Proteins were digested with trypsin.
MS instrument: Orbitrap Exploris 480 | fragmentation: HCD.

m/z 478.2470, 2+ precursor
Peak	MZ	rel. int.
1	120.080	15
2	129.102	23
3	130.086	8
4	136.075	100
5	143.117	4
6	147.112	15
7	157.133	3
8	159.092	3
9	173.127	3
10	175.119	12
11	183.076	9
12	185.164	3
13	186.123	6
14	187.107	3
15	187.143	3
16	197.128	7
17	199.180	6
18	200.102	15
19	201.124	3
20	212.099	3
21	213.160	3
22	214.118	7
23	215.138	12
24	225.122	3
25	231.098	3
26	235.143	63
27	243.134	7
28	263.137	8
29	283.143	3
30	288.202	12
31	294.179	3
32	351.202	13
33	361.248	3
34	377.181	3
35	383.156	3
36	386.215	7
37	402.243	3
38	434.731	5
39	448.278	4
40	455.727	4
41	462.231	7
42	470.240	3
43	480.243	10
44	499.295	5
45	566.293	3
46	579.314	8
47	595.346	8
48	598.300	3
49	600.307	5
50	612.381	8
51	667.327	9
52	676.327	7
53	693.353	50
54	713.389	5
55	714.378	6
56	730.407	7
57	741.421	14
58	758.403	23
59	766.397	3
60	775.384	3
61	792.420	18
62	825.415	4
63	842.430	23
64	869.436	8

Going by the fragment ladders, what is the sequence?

Precursor: m/z 478.2470; charge: 2+; neutral mass: 954.479 Da.

For the y series, read from the C-terminus and start from water plus a proton (19.018):
y1 147.112: +128.094 = K
y2 294.179: +147.067 = F
y3 351.202: +57.023 = G
y4 480.243: +129.041 = E
y5 579.314: +99.071 = V
y6 693.353: +114.039 = N
y7 792.420: +99.067 = V
How far from the last y ion to MH+? 163.07 = Y

Reading the b ions from the N-terminus, with a proton (1.007) as the start:
b2 263.137: +262.130 = possibly V + Y
b3 377.181: +114.044 = N

Record: peptide YVNVEGFK, matched; mass 954.481 Da, calculated.

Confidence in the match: near certain, 99%
What each peak is: 120.080 = imm(F), 129.102 = y(1)-18, 130.086 = y(1)-17, 136.075 = imm(Y), 147.112 = y(1), 186.123 = internal VN-28, 214.118 = internal VN, 235.143 = a(2), 263.137 = b(2), 294.179 = y(2), 351.202 = y(3), 377.181 = b(3), 462.231 = y(4)-18, 480.243 = y(4), 579.314 = y(5), 676.327 = y(6)-17, 693.353 = y(6), 775.384 = y(7)-17, 792.420 = y(7)